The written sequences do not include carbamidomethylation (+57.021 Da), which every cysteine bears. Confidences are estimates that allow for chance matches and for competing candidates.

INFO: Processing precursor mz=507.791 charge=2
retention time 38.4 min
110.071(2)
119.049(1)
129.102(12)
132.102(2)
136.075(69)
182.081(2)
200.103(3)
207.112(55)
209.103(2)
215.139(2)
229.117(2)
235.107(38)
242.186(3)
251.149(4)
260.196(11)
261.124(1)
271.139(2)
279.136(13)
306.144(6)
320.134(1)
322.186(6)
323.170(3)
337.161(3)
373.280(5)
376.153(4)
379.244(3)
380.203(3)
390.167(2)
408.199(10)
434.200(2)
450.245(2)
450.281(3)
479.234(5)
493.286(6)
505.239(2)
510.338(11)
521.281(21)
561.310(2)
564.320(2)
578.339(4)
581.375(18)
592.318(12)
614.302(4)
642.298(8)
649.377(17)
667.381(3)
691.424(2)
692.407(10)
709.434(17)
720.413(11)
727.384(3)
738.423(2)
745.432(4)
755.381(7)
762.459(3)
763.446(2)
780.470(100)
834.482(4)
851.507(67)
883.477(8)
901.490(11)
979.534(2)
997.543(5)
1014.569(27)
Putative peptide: YAAQAHLKL
Conf.: 99%
Next best: -
Modified residues: none; Molecular formula: C47H75N13O12; Bonds covered: 8 of 8; Protein match: Nuclear autoantigenic sperm protein (NASP, P49321); Position in protein: 540-548; Measured neutral mass: 1013.567 Da; Order not fixed by the main ion series: none
Peak identities: {"y1": 132.102, "y2": 260.196, "y3": 373.280, "y4": 510.338, "y5": 581.375, "y6": 709.434, "y7": 780.470, "y8": 851.507, "b2": 235.107, "b3": 306.144, "b4": 434.200, "b5": 505.239, "b6": 642.298, "b7": 755.381, "b8": 883.477, "y2-18": 242.186, "y6-17": 692.407, "y7-17": 763.446, "y8-17": 834.482, "a2": 207.112, "a6": 614.302, "a7": 727.384, "parent": 1014.569, "internal AQ": 200.103, "internal AH": 209.103, "internal HL": 251.149, "internal AAQ": 271.139, "internal AHL": 322.186, "internal QAH": 337.161, "internal HLK": 379.244, "internal AQAH": 408.199, "internal QAHL": 450.245, "internal AHLK": 450.281, "immonium H": 110.071, "immonium Y": 136.075}

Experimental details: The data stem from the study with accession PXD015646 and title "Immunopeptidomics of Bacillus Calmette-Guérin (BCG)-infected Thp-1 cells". Sample conditions: organism: Homo sapiens infected with Mycobacterium bovis BCG; strain: THP-1; material: macrophage-like cells (PMA-differentiated); treatment: infection with BCG-GFP; extract: HLA class I-bound peptides (W6/32 immunoprecipitation); fraction: pooled odd HPLC fractions. The workflow contained no protease digestion step. Measured on Orbitrap Fusion Lumos.